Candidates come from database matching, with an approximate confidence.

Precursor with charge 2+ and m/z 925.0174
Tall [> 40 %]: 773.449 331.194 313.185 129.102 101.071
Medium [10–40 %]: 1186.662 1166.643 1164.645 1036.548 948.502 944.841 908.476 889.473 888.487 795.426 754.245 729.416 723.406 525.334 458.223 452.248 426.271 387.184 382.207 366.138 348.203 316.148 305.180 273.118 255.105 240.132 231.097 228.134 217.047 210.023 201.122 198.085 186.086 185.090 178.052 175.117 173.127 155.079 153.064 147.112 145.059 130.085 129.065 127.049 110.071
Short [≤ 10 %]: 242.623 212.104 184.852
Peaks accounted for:
101.071 Q immonium
129.102 y1-H2O
130.085 y1-NH3
147.112 y1
173.127 a2
201.122 b2
305.180 y3
316.148 b3
387.184 b4
452.248 y4
458.223 b5
795.426 y7
1036.548 y9
1164.645 y10
First choice: SLDAAVKKQIITEFGTK
Confidence: 99%
Mods: none | Molecular formula: C83H141N21O26 | Monoisotopic mass: 1848.0357 Da | Precursor mass error: -8.3 ppm | Bond coverage: 10 of 16 | From protein: Small ribosomal subunit protein uS15 (rpsO, O86655) | Residues: 2-18 | Order taken from the database: S1-L2, V6-K7, Q9-I10, I11-E13, G15-T16

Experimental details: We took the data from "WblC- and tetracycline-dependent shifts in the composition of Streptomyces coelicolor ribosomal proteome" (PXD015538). Species of origin: Streptomyces coelicolor A3(2). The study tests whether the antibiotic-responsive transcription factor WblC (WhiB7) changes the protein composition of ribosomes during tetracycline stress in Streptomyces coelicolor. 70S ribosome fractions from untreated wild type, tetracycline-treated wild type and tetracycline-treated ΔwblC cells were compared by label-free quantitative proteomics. Sample conditions: strain: A3(2); material: 70S ribosome fraction; genotype: wblC deletion mutant; treatment: tetracycline; dose: 0.25 µg/ml; time: 2 h. enzyme=trypsin. MS instrument: Q Exactive | fragmentation: HCD.